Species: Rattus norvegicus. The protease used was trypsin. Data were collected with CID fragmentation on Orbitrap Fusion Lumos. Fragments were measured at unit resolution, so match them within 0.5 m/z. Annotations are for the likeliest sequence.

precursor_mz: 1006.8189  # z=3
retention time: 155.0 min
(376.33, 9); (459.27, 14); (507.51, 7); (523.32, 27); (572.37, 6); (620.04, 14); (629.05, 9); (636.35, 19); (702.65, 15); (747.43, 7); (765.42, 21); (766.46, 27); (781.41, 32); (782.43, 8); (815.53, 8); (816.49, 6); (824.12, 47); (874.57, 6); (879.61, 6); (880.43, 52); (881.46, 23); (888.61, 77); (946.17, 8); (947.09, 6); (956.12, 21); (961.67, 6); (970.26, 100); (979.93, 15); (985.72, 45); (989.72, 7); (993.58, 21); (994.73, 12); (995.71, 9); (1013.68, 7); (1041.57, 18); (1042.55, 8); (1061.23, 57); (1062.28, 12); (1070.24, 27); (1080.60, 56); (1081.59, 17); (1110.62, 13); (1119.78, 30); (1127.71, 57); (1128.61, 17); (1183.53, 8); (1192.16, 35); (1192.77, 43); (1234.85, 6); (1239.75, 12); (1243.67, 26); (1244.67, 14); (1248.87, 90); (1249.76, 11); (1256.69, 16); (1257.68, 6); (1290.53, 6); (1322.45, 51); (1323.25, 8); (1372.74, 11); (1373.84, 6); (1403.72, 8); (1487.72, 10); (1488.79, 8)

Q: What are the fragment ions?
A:
* 376.33 = y1 +K[+229.1629]
* 523.32 = y2 +M[+15.9949]
* 636.35 = y3 +I
* 765.42 = y4 +E
* 880.43 = y5 +D
* 993.58 = y6 +L
* 1080.60 = y7 +S
* 1243.67 = y8 +Y
* 1372.74 = y9 +E
* 1487.72 = y10 +D
* 946.17 = y13^2+ +QFQ
* 989.72 = y14^2+ +S
* 1119.78 = y16^2+ +PY
* 781.41 = b5
* 1041.57 = b7 +PY
* 1256.69 = b9 +SQ
* 629.05 = b9^2+
* 1403.72 = b10 +F
* 702.65 = b10^2+
* 766.46 = b11^2+ +Q
* 824.12 = b12^2+ +D
* 888.61 = b13^2+ +E
* 970.26 = b14^2+ +Y
* 1070.24 = b16^2+ +SL
* 1127.71 = b17^2+ +D
* 1192.16 = b18^2+ +E
* 1248.87 = b19^2+ +I
* 1322.45 = b20^2+ +M[+15.9949]
* 747.43 = y4-H2O
* 879.61 = b13-H2O^2+
* 1061.23 = b16-H2O^2+
* 1110.62 = b8-H2O or y16-H2O^2+
* 782.43 = b5 iso1
* 881.46 = y5 iso1
* 994.73 = y6 iso1
* 1042.55 = b7 iso1
* 1081.59 = y7 iso1
* 1244.67 = y8 iso1
* 1257.68 = b9 iso1
* 1373.84 = y9 iso1
* 1488.79 = y10 iso1

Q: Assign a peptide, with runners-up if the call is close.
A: [+229.1629]-HSVNNPYSQFQDEYSLDEIM[+15.9949]K[+229.1629]
P(correct): 0.99
Not ruled out: none found

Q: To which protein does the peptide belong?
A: Sterol carrier protein 2 (Scp2, P11915), residues 191 to 211 (not unique: other genes encoding it, 1).

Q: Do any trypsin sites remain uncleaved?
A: No missed sites.

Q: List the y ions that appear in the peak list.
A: y1, y2, y3, y4, y5, y6, y7, y8, y9, y10, y13, y14 and y16.